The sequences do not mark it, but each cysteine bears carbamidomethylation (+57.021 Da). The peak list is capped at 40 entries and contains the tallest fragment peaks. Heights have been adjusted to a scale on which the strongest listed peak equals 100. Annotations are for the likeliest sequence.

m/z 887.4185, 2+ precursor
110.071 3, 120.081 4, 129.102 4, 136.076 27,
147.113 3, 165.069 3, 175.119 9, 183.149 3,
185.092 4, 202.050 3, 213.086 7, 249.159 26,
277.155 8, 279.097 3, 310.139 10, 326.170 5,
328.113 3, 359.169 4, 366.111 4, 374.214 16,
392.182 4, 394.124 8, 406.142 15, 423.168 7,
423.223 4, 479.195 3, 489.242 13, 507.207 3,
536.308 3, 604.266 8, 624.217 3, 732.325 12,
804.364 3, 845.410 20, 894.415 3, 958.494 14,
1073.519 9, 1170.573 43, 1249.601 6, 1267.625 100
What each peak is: y1 +R = 175.119; y3 +AQ = 374.214; y4 +D = 489.242; y6 +QD = 732.325; y7 +L = 845.410; y8 +I = 958.494; y9 +D = 1073.519; y11 +PP = 1267.625; b2 +IY = 277.155; b3 +D = 392.182; b4 +D = 507.207; b5 +P = 604.266; b10 = 1170.573; a2 = 249.159; int. DP-28 = 185.092; int. DP = 213.086; int. YD = 279.097; int. DPP = 310.139; int. PDI = 326.170; int. DDP = 328.113; int. YDD = 394.124; int. PPDI = 423.223; int. PPDIL = 536.308; imm Y = 136.076
Proposed peptide: IYDDPPDILQDDAQR [99%]
Modifications: none
Chemical formula: C76H116N20O29
Monoisotopic mass: 1772.8217 Da
Matched intensity: 84%
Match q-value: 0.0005
Source protein: Probable RNA polymerase II nuclear localization protein SLC7A6OS (LOC118273656, A0A9R0DAZ7)
Location: 223-237
Species: Spodoptera frugiperda
Precursor neutral mass: 1772.822 Da

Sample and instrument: Species in the dataset: Spodoptera frugiperda and Trichoplusia ni. The sample: strain: Sf21; material: cells; extract: tryptic peptides, high pH reversed-phase prefractionated; method: MaxQuant Andromeda peak list, HCD FTMS. Proteins were digested with trypsin. Fragment m/z values are singly charged equivalents where a charge could be assigned, and as recorded otherwise.